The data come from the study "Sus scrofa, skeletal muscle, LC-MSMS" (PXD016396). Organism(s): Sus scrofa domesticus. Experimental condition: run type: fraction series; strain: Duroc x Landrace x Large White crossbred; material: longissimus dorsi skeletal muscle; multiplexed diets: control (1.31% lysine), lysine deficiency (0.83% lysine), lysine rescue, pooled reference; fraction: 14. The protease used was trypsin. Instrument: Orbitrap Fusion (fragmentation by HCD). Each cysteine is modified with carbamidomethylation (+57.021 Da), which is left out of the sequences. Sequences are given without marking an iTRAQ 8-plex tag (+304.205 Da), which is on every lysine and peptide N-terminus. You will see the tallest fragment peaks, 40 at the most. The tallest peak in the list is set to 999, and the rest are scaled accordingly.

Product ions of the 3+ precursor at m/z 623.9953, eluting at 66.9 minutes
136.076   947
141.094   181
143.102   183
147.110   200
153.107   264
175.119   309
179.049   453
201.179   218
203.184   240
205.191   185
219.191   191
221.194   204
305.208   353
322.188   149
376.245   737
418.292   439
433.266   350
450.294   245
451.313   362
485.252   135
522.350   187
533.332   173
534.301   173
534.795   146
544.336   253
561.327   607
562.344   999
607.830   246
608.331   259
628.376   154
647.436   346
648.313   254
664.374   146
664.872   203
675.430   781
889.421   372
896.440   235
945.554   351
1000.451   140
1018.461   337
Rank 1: ISGLIEGTM[Oxidation]YYFR
Certainty: confident
Also possible: n/a
Modified residues: oxidation on M9
Chemical formula: C79[13C]7H132N19[15N]O24S
Error: -0.5 ppm
Bond coverage: 7 of 12
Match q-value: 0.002
Observed mass: 1868.964 Da
Order not fixed by the main ion series: S2-G3, I5-M9
Fragment assignments:
- immonium Y, 136.076
- y1, 175.119
- y2, 322.188
- b1, 418.292
- y3, 485.252
- b3-H2O, 544.336
- b3, 562.344
- a4, 647.436
- y4, 648.313
- b4, 675.430
- y7-CH4SO, 889.421
- y8-CH4SO, 1018.461